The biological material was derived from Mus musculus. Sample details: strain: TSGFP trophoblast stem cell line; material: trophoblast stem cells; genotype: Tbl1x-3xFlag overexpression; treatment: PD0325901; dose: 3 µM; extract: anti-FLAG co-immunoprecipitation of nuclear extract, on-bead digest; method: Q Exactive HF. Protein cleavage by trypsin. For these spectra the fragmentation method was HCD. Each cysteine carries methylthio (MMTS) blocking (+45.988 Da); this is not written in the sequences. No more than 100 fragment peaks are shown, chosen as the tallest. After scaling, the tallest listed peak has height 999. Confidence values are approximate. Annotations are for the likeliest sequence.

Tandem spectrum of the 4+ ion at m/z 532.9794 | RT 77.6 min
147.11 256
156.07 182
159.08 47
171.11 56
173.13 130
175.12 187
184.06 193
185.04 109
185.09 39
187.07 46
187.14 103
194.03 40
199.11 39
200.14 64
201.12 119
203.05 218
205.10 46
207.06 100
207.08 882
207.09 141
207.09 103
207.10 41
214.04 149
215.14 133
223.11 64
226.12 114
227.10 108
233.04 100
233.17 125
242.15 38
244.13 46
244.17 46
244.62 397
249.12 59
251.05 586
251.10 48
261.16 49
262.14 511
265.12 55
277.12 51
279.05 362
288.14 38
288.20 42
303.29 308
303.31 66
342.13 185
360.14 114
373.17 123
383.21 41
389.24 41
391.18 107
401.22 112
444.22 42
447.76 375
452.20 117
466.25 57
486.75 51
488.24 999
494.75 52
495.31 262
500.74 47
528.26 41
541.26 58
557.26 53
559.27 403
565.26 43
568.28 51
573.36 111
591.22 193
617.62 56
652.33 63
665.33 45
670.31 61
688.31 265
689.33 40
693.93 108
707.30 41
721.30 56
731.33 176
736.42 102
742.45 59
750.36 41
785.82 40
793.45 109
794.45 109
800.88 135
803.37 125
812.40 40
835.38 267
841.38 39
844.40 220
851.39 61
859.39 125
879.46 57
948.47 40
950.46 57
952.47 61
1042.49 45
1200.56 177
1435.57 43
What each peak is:
147.11 → y1
159.08 → int TG
199.11 → int PE-CO
223.11 → int YS-CO
227.10 → int PE
233.17 → int LF-CO
244.13 → y2-H2O
244.62 → y4++
249.12 → int FE-CO
251.05 → a2
251.10 → int YS
261.16 → int LF
262.14 → y2
277.12 → int FE
279.05 → b2
342.13 → int PED
373.17 → y3-H2O
391.18 → y3
488.24 → y4
541.26 → y5-H2O
559.27 → y5
591.22 → b10++
617.62 → y16+++
670.31 → y6-H2O
688.31 → y6
721.30 → b12++
750.36 → y13++
785.82 → b13++
800.88 → y14++
835.38 → y7
844.40 → y15++
948.47 → y8
1200.56 → y10
Proposed peptides:
1. CEYSTGNKHDLFEAPEDK (near certain)
Mods: only the fixed ones
Calculated monoisotopic mass: 2127.8878 Da
Mass error: +0.3 ppm
Intensity explained: 47%
Bonds covered: 13 of 17
Taxon: Mus musculus